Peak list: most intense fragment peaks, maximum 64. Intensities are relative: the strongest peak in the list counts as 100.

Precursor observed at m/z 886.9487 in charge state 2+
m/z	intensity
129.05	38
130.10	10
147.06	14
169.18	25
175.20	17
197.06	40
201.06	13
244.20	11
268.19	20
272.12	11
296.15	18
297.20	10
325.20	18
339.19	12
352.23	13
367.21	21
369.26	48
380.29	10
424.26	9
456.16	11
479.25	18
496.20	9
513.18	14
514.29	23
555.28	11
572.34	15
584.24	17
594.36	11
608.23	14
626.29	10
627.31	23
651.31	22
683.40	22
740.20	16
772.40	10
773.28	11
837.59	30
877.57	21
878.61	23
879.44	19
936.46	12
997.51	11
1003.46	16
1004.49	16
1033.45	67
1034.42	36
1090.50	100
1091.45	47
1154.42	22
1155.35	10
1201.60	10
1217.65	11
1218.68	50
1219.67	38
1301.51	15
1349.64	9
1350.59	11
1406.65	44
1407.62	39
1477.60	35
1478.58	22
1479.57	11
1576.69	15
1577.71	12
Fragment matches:
m/z 175.20: y1
m/z 272.12: y2
m/z 369.26: y3
m/z 594.36: y5
m/z 651.31: y6
m/z 936.46: y9
m/z 1033.45: y10
m/z 1090.50: y11
m/z 1218.68: y12
m/z 1349.64: y13
m/z 1406.65: y14
m/z 1477.60: y15
m/z 1576.69: y16
m/z 197.06: b2
m/z 296.15: b3
m/z 367.21: b4
m/z 424.26: b5
m/z 555.28: b6
m/z 683.40: b7
m/z 740.20: b8
m/z 352.23: y3-NH3
m/z 479.25: y4-H2O
m/z 1201.60: y12-NH3
m/z 169.18: a2
m/z 268.19: a3
m/z 339.19: a4
m/z 837.59: y17++ or b9
m/z 1034.42: y10 isotope
m/z 1091.45: y11 isotope
m/z 1219.67: y12 isotope
m/z 1407.62: y14 isotope
m/z 1478.58: y15 isotope
m/z 1577.71: y16 isotope
Proposed peptide: VPVAGMQGPGPMGPQPPR
How sure: 0.99
Modifications: none
Calculated monoisotopic mass: 1771.8862 Da
Matched intensity: 66%
Bond coverage: 13 of 17
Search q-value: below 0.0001
From protein: Cleavage stimulation factor, 3' pre-RNA, subunit 2 (cstf2.L, Q7ZYT8)
Protein positions: 433-450
Protein's organism: Xenopus laevis
Observed mass: 1771.883 Da
Residues the ladder does not order: V1-P2, G10-M12, P14-Q15

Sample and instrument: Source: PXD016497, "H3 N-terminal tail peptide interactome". Material from Xenopus laevis was analysed. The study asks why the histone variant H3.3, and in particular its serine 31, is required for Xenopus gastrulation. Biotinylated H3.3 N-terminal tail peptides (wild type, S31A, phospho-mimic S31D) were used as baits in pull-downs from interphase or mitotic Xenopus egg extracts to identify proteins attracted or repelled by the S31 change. Protease: trypsin. Measured on Orbitrap Fusion (HCD). Fragment tolerance: 0.5 m/z.